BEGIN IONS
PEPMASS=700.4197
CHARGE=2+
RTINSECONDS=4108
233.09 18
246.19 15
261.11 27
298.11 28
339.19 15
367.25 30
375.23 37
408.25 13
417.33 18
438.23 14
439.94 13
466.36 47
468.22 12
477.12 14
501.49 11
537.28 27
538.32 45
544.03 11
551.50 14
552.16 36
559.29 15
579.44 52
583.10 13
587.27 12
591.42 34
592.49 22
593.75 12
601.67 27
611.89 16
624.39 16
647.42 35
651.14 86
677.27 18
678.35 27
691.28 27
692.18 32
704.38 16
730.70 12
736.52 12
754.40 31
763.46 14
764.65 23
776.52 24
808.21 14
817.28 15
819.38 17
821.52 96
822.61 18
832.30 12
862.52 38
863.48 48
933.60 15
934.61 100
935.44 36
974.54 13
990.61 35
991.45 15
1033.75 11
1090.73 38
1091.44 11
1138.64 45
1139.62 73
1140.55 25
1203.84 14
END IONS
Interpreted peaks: y2 246.19; b4 367.25; y3 375.23; b5 466.36; y4 538.32; b6 579.44; y12++ 651.14; y7 821.52; y7 M+1 822.61; b9 862.52; y8 934.61; y8 M+1 935.44; y9 1033.75; y10 1090.73; y11 1203.84
Candidates, best first:
#1 VPIGVIGIIYEAR 99%
Modifications: none | Theoretical neutral mass: 1398.8235 Da | Precursor error: +1.0 ppm | Share of listed intensity explained: 39% | Bond coverage: 9 of 12 | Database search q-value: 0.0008 | Observed mass: 1398.825 Da

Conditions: Organism: Cutibacterium granulosum DSM 20700. The sample was digested using trypsin. Fragmentation was carried out by CID, with Orbitrap Fusion Lumos as the instrument. Expect fragment mass errors of up to 0.5 m/z.